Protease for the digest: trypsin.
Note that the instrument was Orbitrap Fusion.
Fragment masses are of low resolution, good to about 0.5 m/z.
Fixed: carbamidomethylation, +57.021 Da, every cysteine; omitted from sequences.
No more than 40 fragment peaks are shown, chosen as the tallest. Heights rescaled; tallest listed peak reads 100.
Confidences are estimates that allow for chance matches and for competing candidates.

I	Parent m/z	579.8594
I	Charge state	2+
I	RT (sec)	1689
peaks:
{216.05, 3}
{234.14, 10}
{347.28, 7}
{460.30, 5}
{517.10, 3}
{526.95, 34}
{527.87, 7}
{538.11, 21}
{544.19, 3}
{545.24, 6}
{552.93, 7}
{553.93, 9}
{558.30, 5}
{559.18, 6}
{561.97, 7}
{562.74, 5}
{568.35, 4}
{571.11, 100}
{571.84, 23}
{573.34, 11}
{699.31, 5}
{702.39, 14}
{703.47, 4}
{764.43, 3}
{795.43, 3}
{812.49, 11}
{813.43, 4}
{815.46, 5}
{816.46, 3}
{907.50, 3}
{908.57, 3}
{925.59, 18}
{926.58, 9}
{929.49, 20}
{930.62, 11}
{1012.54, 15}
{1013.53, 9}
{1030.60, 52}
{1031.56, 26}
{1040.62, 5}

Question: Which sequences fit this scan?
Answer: KTNLELLLSK
Match confidence: confident

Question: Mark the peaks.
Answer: 216.05 -> y2-H2O; 234.14 -> y2; 347.28 -> y3; 460.30 -> y4; 558.30 -> a5; 568.35 -> b5-H2O; 571.11 -> precursor-H2O++; 571.84 -> precursor-NH3++; 573.34 -> y5; 699.31 -> b6; 702.39 -> y6; 703.47 -> y6 isotope; 795.43 -> b7-NH3; 812.49 -> b7; 813.43 -> b7 isotope; 815.46 -> y7; 816.46 -> y7 isotope; 907.50 -> b8-H2O; 908.57 -> b8-NH3; 925.59 -> b8; 926.58 -> b8 isotope; 929.49 -> y8; 930.62 -> y8 isotope; 1012.54 -> b9; 1030.60 -> y9; 1031.56 -> y9 isotope

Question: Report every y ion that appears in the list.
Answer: y2, y3, y4, y5, y6, y7, y8 and y9.

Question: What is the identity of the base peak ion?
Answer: m/z 571.11: precursor-H2O++, the whole peptide after loss of water.

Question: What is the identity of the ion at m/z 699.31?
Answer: m/z 699.31 corresponds to b6, i.e. the first 6 residues (KTNLEL), charge 1+.

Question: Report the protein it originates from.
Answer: NAD(P)-binding protein (PTZ04_05920, A0ABT5UP82), residues 86 to 95; it is shared, with other genes numbering 2.